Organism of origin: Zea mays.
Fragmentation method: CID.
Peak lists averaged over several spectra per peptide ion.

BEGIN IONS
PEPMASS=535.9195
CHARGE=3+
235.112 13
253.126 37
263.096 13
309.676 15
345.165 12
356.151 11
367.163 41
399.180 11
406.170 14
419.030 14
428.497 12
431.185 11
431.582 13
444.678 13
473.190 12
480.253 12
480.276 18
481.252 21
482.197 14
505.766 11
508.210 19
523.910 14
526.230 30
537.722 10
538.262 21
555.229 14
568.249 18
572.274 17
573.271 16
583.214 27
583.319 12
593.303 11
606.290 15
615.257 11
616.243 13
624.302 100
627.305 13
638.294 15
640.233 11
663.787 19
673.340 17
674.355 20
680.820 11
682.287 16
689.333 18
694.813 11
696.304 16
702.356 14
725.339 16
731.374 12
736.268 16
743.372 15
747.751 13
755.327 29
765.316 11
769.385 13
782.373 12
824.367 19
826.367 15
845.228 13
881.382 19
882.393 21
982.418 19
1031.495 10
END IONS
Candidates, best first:
  ANMHELGAGTSGINPH - 99%
Formula: C66H104N22O23S | Calculated mass: 1604.7365 Da | Bonds covered: 8 of 15
Ion assignments: y2-H2O at 235.112, y2 at 253.126, y3 at 367.163, y4 at 480.253, b11-H2O++ at 526.230, b12-NH3++ at 555.229, y12-NH3++ at 568.249, b5 at 583.214, y6-H2O at 606.290, y6 at 624.302, b6 at 696.304, y7 at 725.339, y8 at 782.373, b8 at 824.367, b9 at 881.382, b9 isotope at 882.393, b10 at 982.418